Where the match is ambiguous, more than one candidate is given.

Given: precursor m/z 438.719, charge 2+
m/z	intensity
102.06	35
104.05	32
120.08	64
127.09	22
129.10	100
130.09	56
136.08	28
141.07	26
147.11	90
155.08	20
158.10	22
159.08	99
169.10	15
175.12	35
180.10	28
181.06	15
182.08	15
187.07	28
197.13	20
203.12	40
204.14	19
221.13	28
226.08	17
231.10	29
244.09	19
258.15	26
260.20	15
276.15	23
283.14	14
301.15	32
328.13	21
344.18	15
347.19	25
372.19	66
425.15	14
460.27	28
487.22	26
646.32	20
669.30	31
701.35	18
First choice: DATELAEK - 90%
Modifications: none | Elemental formula: C36H61N9O16 | Calculated monoisotopic mass: 875.4236 Da | Matched intensity: 39% | Bonds covered: 4 of 7 | Measured neutral mass: 875.423 Da | Residues whose order the peaks leave open: D1-A2, T3-L5
Assignments:
* 147.11 = y1
* 276.15 = y2
* 347.19 = y3
* 187.07 = b2
* 129.10 = y1-H2O
* 130.09 = y1-NH3
* 258.15 = y2-H2O
* 159.08 = a2
* 344.18 = internal TEL
* 102.06 = immonium E

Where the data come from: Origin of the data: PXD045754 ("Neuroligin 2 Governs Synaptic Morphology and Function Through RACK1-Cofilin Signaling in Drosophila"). Sample origin: Drosophila melanogaster. Conditions of this sample: extract: affinity pull-down. Proteins were subjected to digestion with trypsin. Note that the data were acquired on Q Exactive with HCD fragmentation.